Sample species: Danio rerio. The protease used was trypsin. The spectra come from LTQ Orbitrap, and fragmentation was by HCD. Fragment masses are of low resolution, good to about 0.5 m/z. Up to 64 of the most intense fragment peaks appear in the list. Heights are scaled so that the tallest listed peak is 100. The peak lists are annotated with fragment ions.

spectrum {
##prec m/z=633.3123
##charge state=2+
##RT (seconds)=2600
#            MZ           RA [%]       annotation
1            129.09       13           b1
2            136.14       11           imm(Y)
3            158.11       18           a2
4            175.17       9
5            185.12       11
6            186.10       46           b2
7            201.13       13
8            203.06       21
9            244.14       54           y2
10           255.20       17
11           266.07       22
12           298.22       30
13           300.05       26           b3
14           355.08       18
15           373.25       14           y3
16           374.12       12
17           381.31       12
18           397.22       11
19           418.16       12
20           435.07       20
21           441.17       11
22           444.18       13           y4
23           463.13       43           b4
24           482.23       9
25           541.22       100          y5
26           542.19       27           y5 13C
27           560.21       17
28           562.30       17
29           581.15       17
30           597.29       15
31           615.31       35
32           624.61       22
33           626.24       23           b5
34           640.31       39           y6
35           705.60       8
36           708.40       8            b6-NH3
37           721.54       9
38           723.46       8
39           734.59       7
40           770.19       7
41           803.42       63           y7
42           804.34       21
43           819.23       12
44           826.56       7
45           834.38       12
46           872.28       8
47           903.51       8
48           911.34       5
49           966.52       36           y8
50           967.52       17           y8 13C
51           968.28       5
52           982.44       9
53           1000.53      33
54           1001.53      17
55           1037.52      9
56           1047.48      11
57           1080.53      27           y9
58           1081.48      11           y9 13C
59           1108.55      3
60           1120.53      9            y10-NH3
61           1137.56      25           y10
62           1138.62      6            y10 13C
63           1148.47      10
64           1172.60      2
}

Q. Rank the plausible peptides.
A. [+57.0215]-AGNYYVPAEPK [0.85]

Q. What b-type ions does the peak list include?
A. b1, b2, b3, b4 and b5.

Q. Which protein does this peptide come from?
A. Large ribosomal subunit protein uL30 (rpl7, Q6Q417), residues 76 to 86.

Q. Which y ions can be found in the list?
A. y2, y3, y4, y5, y6, y7, y8, y9 and y10.